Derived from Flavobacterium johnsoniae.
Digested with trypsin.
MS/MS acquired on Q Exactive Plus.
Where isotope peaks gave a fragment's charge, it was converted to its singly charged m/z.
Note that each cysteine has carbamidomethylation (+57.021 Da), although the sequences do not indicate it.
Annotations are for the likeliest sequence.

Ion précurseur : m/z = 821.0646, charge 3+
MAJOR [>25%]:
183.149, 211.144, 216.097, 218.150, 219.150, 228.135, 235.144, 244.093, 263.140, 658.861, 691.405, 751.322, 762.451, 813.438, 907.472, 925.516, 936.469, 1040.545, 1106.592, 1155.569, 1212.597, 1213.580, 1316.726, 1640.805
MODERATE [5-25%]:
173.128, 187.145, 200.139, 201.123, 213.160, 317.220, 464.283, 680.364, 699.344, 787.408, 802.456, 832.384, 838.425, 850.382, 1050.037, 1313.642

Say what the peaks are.
925.516 y8; 762.451 y7; 228.135 int(LN); 691.405 y6; 235.144 a2; 1212.597 y11; 1155.569 y10; 216.097 int(NT); 218.150 y2; 263.140 b2; 751.322 b6; 1040.545 y9; 850.382 b7; 464.283 y4; 201.123 y2-NH3; 317.220 y3; 200.139 y2-H2O; 1313.642 y12; 832.384 b7-H2O; 213.160 int(VL)

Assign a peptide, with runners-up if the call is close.
VYTEEEVLANTGN[Deamidated]DYALNFVAK
Match confidence: very high

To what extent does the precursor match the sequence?
Computed m/z 821.0638, giving +0.9 ppm error.

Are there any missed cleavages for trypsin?
Zero.

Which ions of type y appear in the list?
y2, y3, y4, y6, y7, y8, y9, y10, y11 and y12.

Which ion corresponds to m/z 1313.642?
mz=1313.642; ion=y12; description=the last 12 residues (TGNDYALNFVAK), charge 1+